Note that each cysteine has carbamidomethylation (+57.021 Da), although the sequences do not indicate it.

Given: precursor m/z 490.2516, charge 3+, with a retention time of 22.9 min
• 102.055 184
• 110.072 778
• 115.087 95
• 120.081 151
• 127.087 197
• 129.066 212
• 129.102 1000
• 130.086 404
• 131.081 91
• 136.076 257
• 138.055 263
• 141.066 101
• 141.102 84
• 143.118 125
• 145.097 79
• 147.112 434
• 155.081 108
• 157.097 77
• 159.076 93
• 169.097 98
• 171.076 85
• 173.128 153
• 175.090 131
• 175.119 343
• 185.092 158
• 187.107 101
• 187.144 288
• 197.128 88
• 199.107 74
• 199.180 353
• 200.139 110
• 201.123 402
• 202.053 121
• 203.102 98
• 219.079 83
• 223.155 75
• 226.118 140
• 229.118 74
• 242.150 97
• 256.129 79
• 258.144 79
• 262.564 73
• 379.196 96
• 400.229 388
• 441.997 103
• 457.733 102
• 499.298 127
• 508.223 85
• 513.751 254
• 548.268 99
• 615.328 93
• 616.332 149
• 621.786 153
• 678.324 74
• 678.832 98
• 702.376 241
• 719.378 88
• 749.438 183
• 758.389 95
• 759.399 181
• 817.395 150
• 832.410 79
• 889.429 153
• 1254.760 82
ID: IISEHGTDRSPEK (prob. 0.99)
Chemical formula: C61H101N19O23 | Precursor mass error: +0.8 ppm | Intensity explained: 39% | Bond coverage: 8 of 12 | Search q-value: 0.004 | Protein's organism: Sparus aurata | Order not shown by the fragments: S3-E4, T7-D8, R9-S10, P11-E12
What each peak is: E immonium = 102.055, H immonium = 110.072, y1-18 = 129.102, y1-17 = 130.086, y1 = 147.112, y3^2 = 187.107, a2 = 199.180, y2-18 = 258.144, y9^2 = 513.751, y5 = 616.332, y11^2 = 621.786, y12^2 = 678.324, y12^2 13C = 678.832, y7 = 832.410, y8 = 889.429

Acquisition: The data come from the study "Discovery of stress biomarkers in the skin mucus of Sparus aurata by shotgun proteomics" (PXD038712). Species: Sparus aurata. Conditions of this sample: material: skin mucus; treatment: hypoxia. The protease used was trypsin. Mass spectrometer used: Q Exactive.